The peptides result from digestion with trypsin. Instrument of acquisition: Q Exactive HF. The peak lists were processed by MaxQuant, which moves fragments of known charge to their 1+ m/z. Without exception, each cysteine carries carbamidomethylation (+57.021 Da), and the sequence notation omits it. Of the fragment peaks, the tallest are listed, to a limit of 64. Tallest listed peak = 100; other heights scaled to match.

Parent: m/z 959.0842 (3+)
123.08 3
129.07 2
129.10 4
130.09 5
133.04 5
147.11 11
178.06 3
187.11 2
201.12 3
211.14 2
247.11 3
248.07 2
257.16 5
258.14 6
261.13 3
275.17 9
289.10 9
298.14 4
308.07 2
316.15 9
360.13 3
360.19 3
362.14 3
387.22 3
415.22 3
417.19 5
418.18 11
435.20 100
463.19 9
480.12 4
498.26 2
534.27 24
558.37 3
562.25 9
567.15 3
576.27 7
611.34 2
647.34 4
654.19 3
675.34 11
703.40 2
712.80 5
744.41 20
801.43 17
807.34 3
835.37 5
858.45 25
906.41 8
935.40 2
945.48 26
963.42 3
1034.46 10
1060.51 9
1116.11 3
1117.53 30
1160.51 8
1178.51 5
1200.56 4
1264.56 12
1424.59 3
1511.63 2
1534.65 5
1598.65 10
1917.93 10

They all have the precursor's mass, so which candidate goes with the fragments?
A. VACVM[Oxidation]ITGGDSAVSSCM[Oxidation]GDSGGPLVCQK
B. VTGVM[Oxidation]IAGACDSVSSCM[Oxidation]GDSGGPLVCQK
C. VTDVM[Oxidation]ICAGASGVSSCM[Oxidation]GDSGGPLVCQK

Chosen: C (VTDVM[Oxidation]ICAGASGVSSCM[Oxidation]GDSGGPLVCQK). The b and y ion matches total 17 for A, 19 for B and 25 for C.

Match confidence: secure
Peaks accounted for: 147.11 is y1; 275.17 is y2; 435.20 is y3; 534.27 is y4; 744.41 is y6; 801.43 is y7; 858.45 is y8; 945.48 is y9; 1060.51 is y10; 1117.53 is y11; 1264.56 is y12; 1424.59 is y13; 712.80 is y13^2; 1511.63 is y14; 1598.65 is y15; 201.12 is b2; 316.15 is b3; 415.22 is b4; 562.25 is b5; 675.34 is b6; 835.37 is b7; 906.41 is b8; 963.42 is b9; 1034.46 is b10; 1178.51 is b12; 129.10 is y1-H2O; 130.09 is y1-NH3; 257.16 is y2-H2O; 258.14 is y2-NH3; 417.19 is y3-H2O; 418.18 is y3-NH3; 1200.56 is y12-CH4SO; 298.14 is b3-H2O; 498.26 is b5-CH4SO; 611.34 is b6-CH4SO; 1160.51 is b12-H2O; 387.22 is a4; 647.34 is a6; 129.07 is int AG; 187.11 is int VS; 211.14 is int PL; 247.11 is int VM[Oxidation]; 248.07 is int SC; 261.13 is int M[Oxidation]I; 289.10 is int CQ; 308.07 is int CM[Oxidation]; 360.13 is int CAGA; 360.19 is int VM[Oxidation]I; 362.14 is int DVM[Oxidation]; 463.19 is int TDVM[Oxidation]; 480.12 is int CM[Oxidation]GD; 133.04 is imm. C(cam)